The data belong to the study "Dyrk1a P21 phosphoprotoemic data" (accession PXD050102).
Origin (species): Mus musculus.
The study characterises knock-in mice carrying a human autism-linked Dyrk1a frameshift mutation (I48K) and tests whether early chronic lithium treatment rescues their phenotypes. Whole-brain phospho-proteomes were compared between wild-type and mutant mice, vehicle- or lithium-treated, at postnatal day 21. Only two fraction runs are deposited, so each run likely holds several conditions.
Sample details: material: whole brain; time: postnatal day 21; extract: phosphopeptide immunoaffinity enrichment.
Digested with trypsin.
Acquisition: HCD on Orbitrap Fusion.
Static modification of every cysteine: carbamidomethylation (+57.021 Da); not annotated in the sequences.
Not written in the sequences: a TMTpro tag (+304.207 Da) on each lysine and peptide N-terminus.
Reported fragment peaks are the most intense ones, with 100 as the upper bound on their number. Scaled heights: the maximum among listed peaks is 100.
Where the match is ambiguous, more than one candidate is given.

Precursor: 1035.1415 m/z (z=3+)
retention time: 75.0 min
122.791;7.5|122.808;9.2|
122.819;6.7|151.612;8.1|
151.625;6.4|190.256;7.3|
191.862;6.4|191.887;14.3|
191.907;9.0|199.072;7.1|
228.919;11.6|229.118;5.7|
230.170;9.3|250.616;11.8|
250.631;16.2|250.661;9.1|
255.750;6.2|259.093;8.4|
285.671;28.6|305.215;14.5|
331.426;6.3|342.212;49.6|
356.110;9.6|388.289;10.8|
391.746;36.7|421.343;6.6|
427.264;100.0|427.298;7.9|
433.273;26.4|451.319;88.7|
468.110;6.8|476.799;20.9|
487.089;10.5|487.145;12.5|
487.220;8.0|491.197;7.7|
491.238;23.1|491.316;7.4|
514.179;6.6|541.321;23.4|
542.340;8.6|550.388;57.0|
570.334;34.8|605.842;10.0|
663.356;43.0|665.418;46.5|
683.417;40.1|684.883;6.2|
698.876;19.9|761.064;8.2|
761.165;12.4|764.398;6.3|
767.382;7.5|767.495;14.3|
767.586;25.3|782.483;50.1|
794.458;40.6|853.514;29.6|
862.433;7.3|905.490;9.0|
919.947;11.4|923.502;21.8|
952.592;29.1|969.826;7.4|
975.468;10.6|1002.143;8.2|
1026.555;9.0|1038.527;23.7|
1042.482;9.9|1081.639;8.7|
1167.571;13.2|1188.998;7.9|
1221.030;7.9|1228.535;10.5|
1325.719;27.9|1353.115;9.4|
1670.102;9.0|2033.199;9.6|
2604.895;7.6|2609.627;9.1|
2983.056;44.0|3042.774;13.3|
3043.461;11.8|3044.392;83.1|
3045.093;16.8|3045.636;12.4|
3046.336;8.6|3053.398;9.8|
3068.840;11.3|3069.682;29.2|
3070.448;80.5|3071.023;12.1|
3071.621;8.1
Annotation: 451.319 (y1 +K) | 550.388 (y2 +V) | 665.418 (y3 +D) | 794.458 (y4 +E) | 923.502 (y5 +E) | 1038.527 (y6 +D) | 1167.571 (y7 +E) | 433.273 (b1 +Q) | 570.334 (b2 +H) | 285.671 (b2++) | 683.417 (b3 +L) | 342.212 (b3++) | 782.483 (b4 +V) | 391.746 (b4++) | 427.264 (b5++ +A) | 952.592 (b6 +V) | 476.799 (b6++) | 1081.639 (b7 +E) | 541.321 (b7++) | 605.842 (b8++ +E) | 663.356 (b9++ +D) | 698.876 (b10++ +A) | 905.490 (y5-H2O) | 862.433 (b13-H3PO4++) | 919.947 (b14-H3PO4++) | 1228.535 (b19-H3PO4++) | 542.340 (a2) | 229.118 (int(VE)) | 259.093 (int(EE)) | 305.215 (intact tag)
Sequence: QHLVAVEEDAES(+79.97)EDEDEEDVK
Conf.: 99%
Runners-up: nothing close
Modifications: phosphorylation on S12; Elemental formula: C114[13C]14H202N27[15N]4O55P; Monoisotopic mass: 3102.4051 Da; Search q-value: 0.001; Source protein: Nucleophosmin (Npm1, Q61937); Taxon: Mus musculus; Measured neutral mass: 3102.403 Da; Stretches of unproven order: E11-D14